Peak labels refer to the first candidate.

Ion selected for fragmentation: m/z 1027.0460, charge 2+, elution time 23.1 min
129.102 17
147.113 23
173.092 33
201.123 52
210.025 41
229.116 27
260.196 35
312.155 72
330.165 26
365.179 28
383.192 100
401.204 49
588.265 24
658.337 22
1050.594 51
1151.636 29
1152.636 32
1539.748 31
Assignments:
y1 +K 147.113
y2 +L 260.196
y9 1050.594
y10 +T 1151.636
b2 +EV 229.116
b3 +T 330.165
b4 +A 401.204
y1-H2O 129.102
b3-H2O 312.155
b4-H2O 383.192
a2 201.123
int. TA 173.092
y10 iso1 1152.636
Assignment: EVTAIDSSVTPQHLESVLK
Estimated probability: 90%
Other possibilities: none
Precursor error: +1.7 ppm
Matched intensity: 79%
Backbone bonds with an ion: 7 of 18
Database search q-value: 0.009
Species: Xenopus laevis
Measured neutral mass: 2052.077 Da

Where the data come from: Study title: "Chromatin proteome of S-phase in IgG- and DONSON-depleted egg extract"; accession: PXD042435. This one is from Xenopus laevis. Sample conditions: material: egg extract replicating chromatin; fraction: band 05. Protein digestion was performed with trypsin. The mass spectrometer used for acquisition was Orbitrap Fusion Lumos.